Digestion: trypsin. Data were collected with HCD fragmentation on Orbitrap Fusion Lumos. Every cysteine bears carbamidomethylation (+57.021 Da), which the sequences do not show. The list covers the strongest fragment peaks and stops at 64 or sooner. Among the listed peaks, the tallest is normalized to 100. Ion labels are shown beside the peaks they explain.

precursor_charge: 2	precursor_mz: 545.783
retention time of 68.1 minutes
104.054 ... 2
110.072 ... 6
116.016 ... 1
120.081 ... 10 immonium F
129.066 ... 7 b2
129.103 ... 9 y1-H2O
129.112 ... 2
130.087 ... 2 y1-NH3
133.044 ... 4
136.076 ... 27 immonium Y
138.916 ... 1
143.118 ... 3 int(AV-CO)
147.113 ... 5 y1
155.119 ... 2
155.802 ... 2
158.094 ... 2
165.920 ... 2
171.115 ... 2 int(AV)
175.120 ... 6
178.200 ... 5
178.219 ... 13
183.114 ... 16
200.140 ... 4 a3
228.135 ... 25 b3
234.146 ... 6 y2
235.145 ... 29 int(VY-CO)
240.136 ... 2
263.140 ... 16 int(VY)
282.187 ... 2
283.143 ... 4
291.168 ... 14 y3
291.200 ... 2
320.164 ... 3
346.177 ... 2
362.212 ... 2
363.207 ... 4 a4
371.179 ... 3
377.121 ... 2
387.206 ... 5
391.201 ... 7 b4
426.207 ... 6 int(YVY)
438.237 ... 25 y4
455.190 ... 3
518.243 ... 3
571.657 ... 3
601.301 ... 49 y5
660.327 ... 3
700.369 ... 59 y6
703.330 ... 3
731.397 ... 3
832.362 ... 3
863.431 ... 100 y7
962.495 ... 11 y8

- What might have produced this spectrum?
  GAVYVYFGSK (near certain, 99%)

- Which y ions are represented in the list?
  y1, y2, y3, y4, y5, y6, y7 and y8.

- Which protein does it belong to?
  Phosphatidylinositol-glycan-specific phospholipase D (EGK_21153, G8F1B1), residues 493 to 502 (shared; other genes: 1).

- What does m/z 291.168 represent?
  The peak at m/z 291.168 is assigned to y3, which represents the last 3 residues (GSK), charge 1+.